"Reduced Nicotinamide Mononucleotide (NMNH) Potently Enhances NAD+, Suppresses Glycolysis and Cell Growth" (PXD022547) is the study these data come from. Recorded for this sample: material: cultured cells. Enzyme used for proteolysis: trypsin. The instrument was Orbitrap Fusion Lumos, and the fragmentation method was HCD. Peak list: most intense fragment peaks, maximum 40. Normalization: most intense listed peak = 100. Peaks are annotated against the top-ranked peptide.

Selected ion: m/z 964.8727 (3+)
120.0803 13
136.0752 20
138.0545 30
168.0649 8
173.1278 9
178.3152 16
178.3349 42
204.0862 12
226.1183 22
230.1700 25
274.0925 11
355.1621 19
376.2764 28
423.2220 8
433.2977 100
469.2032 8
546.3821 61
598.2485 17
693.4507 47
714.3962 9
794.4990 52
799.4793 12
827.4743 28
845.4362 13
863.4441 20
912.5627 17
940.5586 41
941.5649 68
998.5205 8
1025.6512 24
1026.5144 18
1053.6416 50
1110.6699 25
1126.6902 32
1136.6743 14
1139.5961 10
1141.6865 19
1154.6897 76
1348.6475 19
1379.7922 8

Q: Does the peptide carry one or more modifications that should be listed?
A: Yes. To report: a TMT 6/10/11-plex tag on K24.

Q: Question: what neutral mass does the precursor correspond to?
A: (m/z − 1.00728) × 3 = 2891.596 Da.

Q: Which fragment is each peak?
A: 120.0803: b2-NH3^2+; 226.1183: internal-PQ; 230.1700: cleaved tag; 355.1621: internal-PQE; 376.2764: y1; 433.2977: y2; 469.2032: internal-PQEN; 546.3821: y3; 598.2485: internal-PQENE; 693.4507: y4; 714.3962: b7; 794.4990: y5; 799.4793: a8; 827.4743: b8; 912.5627: a9; 940.5586: b9; 941.5649: y6; 1025.6512: a10; 1053.6416: b10; 1126.6902: a11; 1136.6743: b11-H2O; 1141.6865: y8; 1154.6897: b11; 1379.7922: b13

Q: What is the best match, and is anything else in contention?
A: RVTNVGSLLLTPQENESLFTFLGK[+229.1629], 99%